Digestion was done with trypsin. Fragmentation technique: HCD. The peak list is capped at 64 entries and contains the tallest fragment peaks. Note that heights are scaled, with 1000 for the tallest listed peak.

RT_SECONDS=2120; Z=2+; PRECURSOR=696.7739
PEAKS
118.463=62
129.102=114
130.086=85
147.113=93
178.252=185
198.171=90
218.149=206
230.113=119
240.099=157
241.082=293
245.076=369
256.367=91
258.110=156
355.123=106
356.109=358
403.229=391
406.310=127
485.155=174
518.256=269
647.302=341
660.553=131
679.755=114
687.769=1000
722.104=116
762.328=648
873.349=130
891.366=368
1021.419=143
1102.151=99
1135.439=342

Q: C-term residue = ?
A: Residue: lysine (K).

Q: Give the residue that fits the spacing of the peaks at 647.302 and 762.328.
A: Taking the difference yields 115.026, in agreement with aspartate (D), residue mass 115.027.

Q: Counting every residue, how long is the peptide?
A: It contains 12 residues.

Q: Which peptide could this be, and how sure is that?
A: QEDEEDEDGQAK, 99%

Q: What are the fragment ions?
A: 147.113 -> y1; 218.149 -> y2; 403.229 -> y4; 518.256 -> y5; 647.302 -> y6; 762.328 -> y7; 891.366 -> y8; 1135.439 -> y10; 258.110 -> b2; 129.102 -> y1-H2O; 130.086 -> y1-NH3; 873.349 -> y8-H2O; 240.099 -> b2-H2O; 241.082 -> b2-NH3; 355.123 -> b3-H2O; 356.109 -> b3-NH3; 485.155 -> b4-NH3; 230.113 -> a2; 687.769 -> precursor-H2O++; 245.076 -> int(ED)

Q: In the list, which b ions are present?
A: b2.

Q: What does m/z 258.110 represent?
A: At m/z 258.110 the ion is b2, which denotes the first 2 residues (QE), charge 1+.

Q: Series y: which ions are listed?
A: y1, y2, y4, y5, y6, y7, y8 and y10.

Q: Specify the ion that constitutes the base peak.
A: m/z 687.769 corresponds to precursor-H2O++, i.e. the whole peptide after loss of water.